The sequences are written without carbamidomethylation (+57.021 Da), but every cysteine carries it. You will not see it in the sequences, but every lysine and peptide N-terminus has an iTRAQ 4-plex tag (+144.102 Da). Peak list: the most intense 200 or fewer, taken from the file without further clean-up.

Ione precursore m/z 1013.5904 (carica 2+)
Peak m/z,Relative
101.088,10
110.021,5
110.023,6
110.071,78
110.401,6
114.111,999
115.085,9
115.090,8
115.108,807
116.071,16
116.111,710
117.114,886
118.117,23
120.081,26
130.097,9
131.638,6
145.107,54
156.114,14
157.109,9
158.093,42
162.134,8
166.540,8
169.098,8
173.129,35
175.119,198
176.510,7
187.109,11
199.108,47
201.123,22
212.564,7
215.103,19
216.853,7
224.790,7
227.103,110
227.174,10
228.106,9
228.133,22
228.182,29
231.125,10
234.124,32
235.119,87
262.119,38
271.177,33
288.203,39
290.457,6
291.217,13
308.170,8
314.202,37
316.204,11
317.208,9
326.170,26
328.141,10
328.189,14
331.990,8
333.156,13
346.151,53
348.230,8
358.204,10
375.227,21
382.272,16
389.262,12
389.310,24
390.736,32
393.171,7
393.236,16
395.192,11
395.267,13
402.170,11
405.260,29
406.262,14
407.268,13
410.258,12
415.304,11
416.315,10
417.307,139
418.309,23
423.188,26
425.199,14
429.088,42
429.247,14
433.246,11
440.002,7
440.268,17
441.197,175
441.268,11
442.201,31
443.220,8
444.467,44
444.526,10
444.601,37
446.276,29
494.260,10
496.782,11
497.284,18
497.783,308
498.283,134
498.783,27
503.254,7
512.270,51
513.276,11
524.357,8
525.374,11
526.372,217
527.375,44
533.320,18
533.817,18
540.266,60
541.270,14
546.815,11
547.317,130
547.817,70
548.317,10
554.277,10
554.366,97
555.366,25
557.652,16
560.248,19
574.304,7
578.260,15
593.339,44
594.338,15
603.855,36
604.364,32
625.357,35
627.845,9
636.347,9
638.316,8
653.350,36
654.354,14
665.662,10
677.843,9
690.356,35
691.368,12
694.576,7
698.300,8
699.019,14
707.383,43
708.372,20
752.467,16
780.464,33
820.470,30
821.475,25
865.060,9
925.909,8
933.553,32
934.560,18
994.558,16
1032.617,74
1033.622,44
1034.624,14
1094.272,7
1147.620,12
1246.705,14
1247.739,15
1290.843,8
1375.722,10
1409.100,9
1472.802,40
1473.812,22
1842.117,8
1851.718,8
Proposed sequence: KHPEVDVLINFASLR (near certain)
Formula: C87[13C]6H152N24[15N]2O24 | Matched intensity: 77% | Bond coverage: 11 of 14 | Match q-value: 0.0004 | Organism: Homo sapiens | Precursor neutral mass: 2025.166 Da | Order not fixed by the main ion series: P3-E4, V5-D6, A12-S13
Annotation: 114.111 (reporter ion) | 117.114 (reporter ion) | 115.108 (reporter ion) | 116.111 (reporter ion) | 526.372 (a2+) | 175.119 (y1+) | 441.197 (int(PEVD)) | 417.307 (b1+) | 547.317 (b7++) | 227.103 (int(PE)) | 554.366 (b2+) | 235.119 (int(HP)) | 110.071 (imm H) | 1032.617 (y9+) | 547.817 (b7++ isotope) | 540.266 (int(PEVDV)) | 199.108 (int(PE-CO)) | 527.375 (a2+ isotope) | 593.339 (y5+) | 1033.622 (y9+ isotope) | 707.383 (y6+) | 158.093 (y1-NH3+) | 1472.802 (y13+) | 288.203 (y2+) | 262.119 (int(NF)) | 603.855 (b8++) | 653.350 (int(PEVDVL)) | 173.129 (int(SL-CO)) | 690.356 (y6-NH3+) | 271.177 (y2-NH3+) | 780.464 (b4+) | 234.124 (int(NF-CO)) | 933.553 (y8+) | 442.201 (int(PEVD) isotope) | 820.470 (y7+) | 446.276 (y4+) | 120.081 (imm F) | 326.170 (int(PEV)) | 555.366 (b2+ isotope) | 821.475 (y7+ isotope) | 389.310 (a1+) | 418.309 (b1+ isotope) | 118.117 (reporter ion isotope) | 201.123 (int(SL)) | 228.133 (int(IN)) | 1473.812 (y13+ isotope) | 215.103 (int(VD)) | 934.560 (y8+ isotope) | 752.467 (a4+) | 994.558 (b6+) | 594.338 (y5+ isotope) | 328.189 (int(DVL)) | 1246.705 (y11+) | 1034.624 (y9+ 2nd isotope) | 541.270 (int(PEVDV) isotope) | 654.354 (int(PEVDVL) isotope) | 429.247 (y4-NH3+) | 333.156 (int(NFA)) | 441.268 (int(DVLI)) | 187.109 (int(VD-CO)) | 548.317 (b7++ 2nd isotope) | 358.204 (y3-NH3+) | 227.174 (int(LI)) | 228.106 (int(PE) isotope) | 157.109 (y1-H2O+)

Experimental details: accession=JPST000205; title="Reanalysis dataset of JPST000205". The sample comes from Homo sapiens. iTRAQ 4-plex labelled peptides from HCT116 clones, SCX fractionation, reversed-phase LC-MS/MS on LTQ Orbitrap Velos with HCD (and CID) fragmentation. Proteolysis: trypsin. MS instrument: LTQ Orbitrap Velos.